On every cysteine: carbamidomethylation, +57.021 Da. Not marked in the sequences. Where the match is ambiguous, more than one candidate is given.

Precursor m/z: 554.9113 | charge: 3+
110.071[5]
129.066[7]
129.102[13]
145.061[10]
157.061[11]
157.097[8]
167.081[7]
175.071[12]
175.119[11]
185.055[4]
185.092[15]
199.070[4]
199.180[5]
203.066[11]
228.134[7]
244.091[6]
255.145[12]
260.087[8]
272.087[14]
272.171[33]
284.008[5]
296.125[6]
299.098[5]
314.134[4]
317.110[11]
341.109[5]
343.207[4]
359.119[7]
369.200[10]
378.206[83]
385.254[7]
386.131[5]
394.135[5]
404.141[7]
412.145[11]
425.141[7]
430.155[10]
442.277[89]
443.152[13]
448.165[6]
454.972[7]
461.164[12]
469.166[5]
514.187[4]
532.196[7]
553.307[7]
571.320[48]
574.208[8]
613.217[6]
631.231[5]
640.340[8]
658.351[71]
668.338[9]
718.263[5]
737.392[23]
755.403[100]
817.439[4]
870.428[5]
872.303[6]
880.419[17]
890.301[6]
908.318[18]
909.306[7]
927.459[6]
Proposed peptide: N(+0.98)SSSAGSGSGDPSEGLPR
Certainty: 0.99
Calculated mass: 1661.7129 Da
Matched intensity: 78%
Bond coverage: 11 of 17
Taxon: Homo sapiens
Measured neutral mass: 1661.712 Da
Order not shown by the fragments: N1-S2, S3-A5, G6-S9
Labelled peaks:
  175.119 y1
  272.171 y2
  385.254 y3
  442.277 y4
  571.320 y5
  658.351 y6
  755.403 y7
  378.206 y7²⁺
  870.428 y8
  927.459 y9
  203.066 b2
  448.165 b5
  908.318 b11
  255.145 y2-NH3
  553.307 y5-H2O
  640.340 y6-H2O
  737.392 y7-H2O
  369.200 y7-H2O²⁺
  185.055 b2-H2O
  272.087 b3-H2O
  359.119 b4-H2O
  430.155 b5-H2O
  574.208 b7-H2O
  631.231 b8-H2O
  718.263 b9-H2O
  890.301 b11-H2O
  175.071 a2
  129.066 int(AG)
  145.061 int(GS)
  157.097 int(PS-CO)
  167.081 int(PS-H2O)
  185.092 int(PS)
  260.087 int(SGD)
  296.125 int(PSE-H2O)
  314.134 int(PSE)
  317.110 int(GSGD)

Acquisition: Species: Homo sapiens. Proteolysis: trypsin. The data were collected using HCD fragmentation.